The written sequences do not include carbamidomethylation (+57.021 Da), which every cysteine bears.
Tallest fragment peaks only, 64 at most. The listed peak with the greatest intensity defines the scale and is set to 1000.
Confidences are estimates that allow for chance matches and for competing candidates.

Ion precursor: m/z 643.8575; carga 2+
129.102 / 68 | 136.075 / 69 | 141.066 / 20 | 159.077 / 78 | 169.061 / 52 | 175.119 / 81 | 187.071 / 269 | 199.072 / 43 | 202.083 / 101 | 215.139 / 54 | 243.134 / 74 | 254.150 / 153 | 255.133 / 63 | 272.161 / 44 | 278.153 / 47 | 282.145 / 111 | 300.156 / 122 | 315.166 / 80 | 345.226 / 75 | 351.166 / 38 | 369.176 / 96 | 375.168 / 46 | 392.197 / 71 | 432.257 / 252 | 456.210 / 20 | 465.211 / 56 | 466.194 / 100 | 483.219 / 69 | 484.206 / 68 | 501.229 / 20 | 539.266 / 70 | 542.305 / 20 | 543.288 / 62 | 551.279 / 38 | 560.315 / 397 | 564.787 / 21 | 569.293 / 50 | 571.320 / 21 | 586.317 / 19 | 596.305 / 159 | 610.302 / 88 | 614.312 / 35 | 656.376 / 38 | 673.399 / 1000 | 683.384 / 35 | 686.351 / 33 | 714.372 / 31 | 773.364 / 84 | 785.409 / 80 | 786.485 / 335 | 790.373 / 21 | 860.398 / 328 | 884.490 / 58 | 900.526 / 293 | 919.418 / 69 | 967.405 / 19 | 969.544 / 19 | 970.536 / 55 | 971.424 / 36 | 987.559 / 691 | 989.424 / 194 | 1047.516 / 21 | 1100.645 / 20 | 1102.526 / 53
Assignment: EGISNILQSGIR
Reliability: very high
Modified residues: none
Molecular formula: C54H95N17O19
Calculated mass: 1285.6990 Da
Mass error: +1.1 ppm
Share of listed intensity explained: 67%
Protein: Fasciculation and elongation protein zeta-1 (FEZ1, Q99689)
Location: 318-329
Protein's organism: Homo sapiens
Neutral mass: 1285.700 Da
Stretches of unproven order: E1-G2, G10-I11
Peak assignments:
129.102 / 68 "none" | 136.075 / 69 "none" | 141.066 / 20 "none" | 159.077 / 78 "a2" | 169.061 / 52 "b2-H2O" | 175.119 / 81 "y1" | 187.071 / 269 "b2" | 199.072 / 43 "none" | 202.083 / 101 "internal SN" | 215.139 / 54 "none" | 243.134 / 74 "none" | 254.150 / 153 "none" | 255.133 / 63 "none" | 272.161 / 44 "a3" | 278.153 / 47 "none" | 282.145 / 111 "b3-H2O" | 300.156 / 122 "b3" | 315.166 / 80 "internal ISN" | 345.226 / 75 "y3" | 351.166 / 38 "none" | 369.176 / 96 "b4-H2O" | 375.168 / 46 "none" | 392.197 / 71 "none" | 432.257 / 252 "y4" | 456.210 / 20 "none" | 465.211 / 56 "none" | 466.194 / 100 "none" | 483.219 / 69 "b5-H2O" | 484.206 / 68 "b5-NH3" | 501.229 / 20 "b5" | 539.266 / 70 "none" | 542.305 / 20 "y5-H2O" | 543.288 / 62 "y5-NH3" | 551.279 / 38 "none" | 560.315 / 397 "y5" | 564.787 / 21 "none" | 569.293 / 50 "none" | 571.320 / 21 "none" | 586.317 / 19 "a6" | 596.305 / 159 "b6-H2O" | 610.302 / 88 "none" | 614.312 / 35 "b6" | 656.376 / 38 "y6-NH3" | 673.399 / 1000 "y6" | 683.384 / 35 "none" | 686.351 / 33 "none" | 714.372 / 31 "none" | 773.364 / 84 "none" | 785.409 / 80 "none" | 786.485 / 335 "y7" | 790.373 / 21 "none" | 860.398 / 328 "none" | 884.490 / 58 "none" | 900.526 / 293 "y8" | 919.418 / 69 "none" | 967.405 / 19 "none" | 969.544 / 19 "y9-H2O" | 970.536 / 55 "y9-NH3" | 971.424 / 36 "none" | 987.559 / 691 "y9" | 989.424 / 194 "none" | 1047.516 / 21 "none" | 1100.645 / 20 "y10" | 1102.526 / 53 "none"

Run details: Organism of origin: Homo sapiens. Fragmentation | HCD.